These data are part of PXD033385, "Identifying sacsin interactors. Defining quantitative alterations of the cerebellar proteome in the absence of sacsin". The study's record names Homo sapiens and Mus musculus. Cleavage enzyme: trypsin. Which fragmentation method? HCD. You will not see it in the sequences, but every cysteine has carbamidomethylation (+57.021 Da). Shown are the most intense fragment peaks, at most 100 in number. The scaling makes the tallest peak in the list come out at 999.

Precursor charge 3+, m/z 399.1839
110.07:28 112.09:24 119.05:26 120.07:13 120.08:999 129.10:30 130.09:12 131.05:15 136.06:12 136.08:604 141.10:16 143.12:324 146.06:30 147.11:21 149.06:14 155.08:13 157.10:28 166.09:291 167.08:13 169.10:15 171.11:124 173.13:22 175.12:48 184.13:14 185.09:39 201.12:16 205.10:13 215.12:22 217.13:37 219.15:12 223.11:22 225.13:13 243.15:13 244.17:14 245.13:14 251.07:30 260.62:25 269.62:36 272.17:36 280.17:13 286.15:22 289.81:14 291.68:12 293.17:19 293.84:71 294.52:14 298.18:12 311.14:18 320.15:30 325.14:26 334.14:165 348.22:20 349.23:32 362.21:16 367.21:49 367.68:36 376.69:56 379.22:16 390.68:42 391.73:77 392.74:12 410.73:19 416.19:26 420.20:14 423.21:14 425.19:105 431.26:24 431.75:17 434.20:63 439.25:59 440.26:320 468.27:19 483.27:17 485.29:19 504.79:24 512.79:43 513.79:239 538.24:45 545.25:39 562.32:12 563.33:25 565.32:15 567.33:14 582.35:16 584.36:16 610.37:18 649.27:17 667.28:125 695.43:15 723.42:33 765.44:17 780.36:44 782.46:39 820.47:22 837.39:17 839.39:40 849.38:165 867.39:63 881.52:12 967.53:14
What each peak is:
Imm-H 110.07
Imm-R-NH3 112.09
Imm-F 120.08
Imm-Y 136.08
y1 166.09
int LS-CO 173.13
int LS 201.12
b4-H2O++ 260.62
b4++ 269.62
b2 286.15
b5-H2O++ 325.14
b5++ 334.14
b6++ 390.68
b3 423.21
b7-H2O++ 425.19
b7++ 434.20
b4 538.24
b5-H2O 649.27
b5 667.28
b6 780.36
b7-H2O 849.38
b7 867.39
Candidate: ERHDELSYF, probability 99%
Modified residues: none
Chemical formula: C53H74N14O18
Error: -0.6 ppm
Matched intensity: 52%
Backbone bonds with an ion: 7 of 8
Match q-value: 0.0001
Protein match: Cystatin-B (Cstb, Q62426)
Protein positions: 90-98
Neutral mass: 1194.530 Da
Residues the ladder does not order: E1-R2